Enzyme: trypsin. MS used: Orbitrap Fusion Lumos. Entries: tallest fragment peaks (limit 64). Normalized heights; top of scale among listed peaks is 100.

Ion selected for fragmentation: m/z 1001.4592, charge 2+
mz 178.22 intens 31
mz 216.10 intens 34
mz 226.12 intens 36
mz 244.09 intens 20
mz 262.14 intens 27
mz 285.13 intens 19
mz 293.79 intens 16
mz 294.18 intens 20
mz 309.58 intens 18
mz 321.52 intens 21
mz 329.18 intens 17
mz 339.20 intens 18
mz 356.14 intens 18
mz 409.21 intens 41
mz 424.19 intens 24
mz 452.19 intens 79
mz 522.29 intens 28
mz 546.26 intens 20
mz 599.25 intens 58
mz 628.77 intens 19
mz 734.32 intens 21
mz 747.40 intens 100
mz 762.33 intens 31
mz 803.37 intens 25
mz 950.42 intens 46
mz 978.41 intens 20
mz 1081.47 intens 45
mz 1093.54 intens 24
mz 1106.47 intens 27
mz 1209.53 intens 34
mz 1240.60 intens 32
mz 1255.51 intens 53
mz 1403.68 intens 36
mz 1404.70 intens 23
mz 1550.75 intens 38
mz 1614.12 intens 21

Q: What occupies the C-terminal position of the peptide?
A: Lysine (K).

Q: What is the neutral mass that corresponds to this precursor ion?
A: With 1.00728 as the proton mass, (m/z − 1.00728) × 2 = 2000.904 Da.

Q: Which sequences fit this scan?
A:
1. DQAHFYFSQMPQIFDK 0.99

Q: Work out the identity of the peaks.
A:
m/z 747.40: y6
m/z 452.19: b4
m/z 599.25: b5
m/z 1255.51: b10
m/z 409.21: y3
m/z 1550.75: y12
m/z 1403.68: y11
m/z 226.12: internal-PQ
m/z 216.10: a2
m/z 1240.60: y10
m/z 762.33: b6
m/z 522.29: y4
m/z 1106.47: b9-H2O
m/z 262.14: y2
m/z 1093.54: y9
m/z 734.32: a6
m/z 978.41: b8-H2O
m/z 244.09: b2
m/z 285.13: internal-HF
m/z 339.20: internal-PQI
Another precursor seems to contribute: ILAETQPELGTWGDGKGEDELSPEEIQMFEQENQR/4 at m/z 1001.72, with y4 546.26, y6 803.37, y8 1081.47, y9 1209.53